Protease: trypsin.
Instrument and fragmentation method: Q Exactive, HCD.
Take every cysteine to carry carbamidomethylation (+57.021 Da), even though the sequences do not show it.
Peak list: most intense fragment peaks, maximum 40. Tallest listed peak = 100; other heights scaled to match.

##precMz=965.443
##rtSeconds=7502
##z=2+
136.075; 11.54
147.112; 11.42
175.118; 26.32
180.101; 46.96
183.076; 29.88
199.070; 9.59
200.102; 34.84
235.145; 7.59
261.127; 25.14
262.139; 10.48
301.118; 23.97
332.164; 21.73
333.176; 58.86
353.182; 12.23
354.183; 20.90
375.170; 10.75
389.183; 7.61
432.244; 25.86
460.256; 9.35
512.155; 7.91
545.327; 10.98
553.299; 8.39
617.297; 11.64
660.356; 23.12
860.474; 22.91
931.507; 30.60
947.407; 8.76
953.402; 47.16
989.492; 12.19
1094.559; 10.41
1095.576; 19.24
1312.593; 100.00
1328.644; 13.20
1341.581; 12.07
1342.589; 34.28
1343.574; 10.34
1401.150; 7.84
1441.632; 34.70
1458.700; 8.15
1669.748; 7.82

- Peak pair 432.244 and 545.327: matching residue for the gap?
  The two peaks differ by 113.083; this matches leucine or isoleucine (L/I), residue mass 113.084.

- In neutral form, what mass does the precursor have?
  Subtract 1.00728 from the m/z and multiply the result by 2: 1928.871 Da.

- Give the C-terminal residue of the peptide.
  K (lysine).

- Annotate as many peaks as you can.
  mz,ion
147.112,y1 +K
262.139,y2 +D
333.176,y3 +A
432.244,y4 +V
545.327,y5 +L
660.356,y6 +D
860.474,y8 +SI
931.507,y9 +A
1328.644,y12 +SM[+15.9949]Y
200.102,b2 +AQ
183.076,b2-NH3
136.075,Y immonium

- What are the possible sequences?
  AQEGSESM[+15.9949]YASIDLVADK, probability 0.99

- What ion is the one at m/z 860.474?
  What appears at m/z 860.474 is y8, namely the last 8 residues (SIDLVADK), charge 1+.